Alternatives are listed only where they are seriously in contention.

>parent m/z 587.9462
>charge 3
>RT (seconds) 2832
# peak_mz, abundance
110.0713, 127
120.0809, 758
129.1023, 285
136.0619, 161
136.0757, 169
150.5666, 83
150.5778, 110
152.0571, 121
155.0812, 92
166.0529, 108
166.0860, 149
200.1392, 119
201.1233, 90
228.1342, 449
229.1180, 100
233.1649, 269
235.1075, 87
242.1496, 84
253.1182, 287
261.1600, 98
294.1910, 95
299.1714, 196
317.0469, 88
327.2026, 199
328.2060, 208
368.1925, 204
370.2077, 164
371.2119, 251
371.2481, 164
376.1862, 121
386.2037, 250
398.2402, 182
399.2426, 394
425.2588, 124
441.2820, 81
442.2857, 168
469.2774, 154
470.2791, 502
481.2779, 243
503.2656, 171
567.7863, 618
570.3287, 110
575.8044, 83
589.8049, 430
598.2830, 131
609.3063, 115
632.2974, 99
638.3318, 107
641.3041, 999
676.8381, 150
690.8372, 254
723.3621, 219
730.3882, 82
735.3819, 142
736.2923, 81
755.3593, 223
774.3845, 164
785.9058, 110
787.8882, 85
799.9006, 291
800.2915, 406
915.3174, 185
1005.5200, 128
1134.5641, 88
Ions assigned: 110.07 -> immonium H | 120.08 -> immonium F | 235.11 -> y2-18 | 253.12 -> y2 | 299.17 -> int VQA | 376.19 -> int VEF | 503.27 -> b9^2 | 567.79 -> b10^2 | 632.30 -> b11-18^2 | 641.30 -> b11^2 | 690.84 -> b12^2 | 755.36 -> b13^2 | 1005.52 -> b9 | 1134.56 -> b10
Top candidate: HGLRNVQAEEM[+15.9949]VEFS
Conf.: strong, 90%
Formula: C74H116N22O26S
Monoisotopic mass: 1760.8152 Da
Cleavages seen: 5 of 14
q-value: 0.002
Organism: Homo sapiens
Measured neutral mass: 1760.817 Da
Stretches of unproven order: H1-E9, F14-S15

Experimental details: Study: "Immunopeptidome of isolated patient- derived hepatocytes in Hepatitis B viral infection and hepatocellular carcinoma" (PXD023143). The biological source of the sample is Homo sapiens. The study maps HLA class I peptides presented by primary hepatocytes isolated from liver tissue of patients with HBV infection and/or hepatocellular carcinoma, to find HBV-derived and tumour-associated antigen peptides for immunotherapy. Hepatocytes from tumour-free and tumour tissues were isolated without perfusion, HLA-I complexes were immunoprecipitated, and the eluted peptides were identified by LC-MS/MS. There was no protease digestion in this experiment. Which instrument and fragmentation? Orbitrap Fusion Lumos and HCD.